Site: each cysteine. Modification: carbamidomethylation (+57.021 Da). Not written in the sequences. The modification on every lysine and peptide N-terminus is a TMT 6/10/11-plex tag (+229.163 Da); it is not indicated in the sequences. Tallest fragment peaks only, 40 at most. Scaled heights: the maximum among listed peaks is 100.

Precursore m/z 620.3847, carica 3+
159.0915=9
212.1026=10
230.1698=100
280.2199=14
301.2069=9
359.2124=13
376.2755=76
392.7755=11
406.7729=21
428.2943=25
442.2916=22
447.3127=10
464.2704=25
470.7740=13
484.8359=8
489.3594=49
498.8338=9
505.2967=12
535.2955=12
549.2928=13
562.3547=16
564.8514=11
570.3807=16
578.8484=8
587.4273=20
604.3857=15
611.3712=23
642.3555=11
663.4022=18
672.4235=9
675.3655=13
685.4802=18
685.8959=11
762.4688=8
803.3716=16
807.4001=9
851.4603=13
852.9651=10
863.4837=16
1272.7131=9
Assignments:
- 376.2755: y1
- 489.3594: y2
- 604.3857: y3
- 863.4837: y5
- 1272.7131: y9
- 587.4273: b1
- 406.7729: b3 2+
- 442.2916: b4 2+
- 498.8338: b5 2+
- 578.8484: b6 2+
- 685.8959: b8 2+
- 230.1698: whole tag
Interpretation: KPQAICVDIK [very high, 99%]
PTMs: only the fixed ones
Error: +0.2 ppm
Matched intensity: 49%
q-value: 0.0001

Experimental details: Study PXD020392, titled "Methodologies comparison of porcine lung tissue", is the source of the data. The sample material stems from Sus scrofa domesticus. Protease used: trypsin. Spectra were acquired by HCD fragmentation; the instrument was Orbitrap Fusion Lumos.